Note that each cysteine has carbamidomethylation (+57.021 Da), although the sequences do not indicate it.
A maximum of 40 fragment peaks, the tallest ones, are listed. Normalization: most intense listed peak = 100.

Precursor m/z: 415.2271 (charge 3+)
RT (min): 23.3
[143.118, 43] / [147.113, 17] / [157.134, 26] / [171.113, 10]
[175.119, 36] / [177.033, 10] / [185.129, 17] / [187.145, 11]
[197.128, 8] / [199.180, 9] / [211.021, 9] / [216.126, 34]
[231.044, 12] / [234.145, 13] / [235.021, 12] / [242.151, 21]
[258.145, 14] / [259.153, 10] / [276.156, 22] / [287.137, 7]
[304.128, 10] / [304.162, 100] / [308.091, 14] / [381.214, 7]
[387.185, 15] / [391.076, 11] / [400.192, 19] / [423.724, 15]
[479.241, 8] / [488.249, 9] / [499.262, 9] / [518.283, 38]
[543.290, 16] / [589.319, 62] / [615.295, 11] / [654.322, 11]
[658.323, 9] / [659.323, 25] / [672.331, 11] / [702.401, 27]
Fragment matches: 147.113 = y(1) +K | 276.156 = y(2) +E | 518.283 = y(4) +LE | 589.319 = y(5) +A | 242.151 = b(2) +QL | 258.145 = y(2)-H2O | 387.185 = y(3)-H2O
Candidate: QLERQALEEK
Confidence: moderate, 80%
Alternative assignments: none

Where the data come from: The sample is from Bos taurus. Experimental condition: material: anterior pituitary; time: 21 weeks of age. Digestion enzyme: trypsin. Peptides were fragmented with HCD and the spectra were recorded on Q Exactive HF.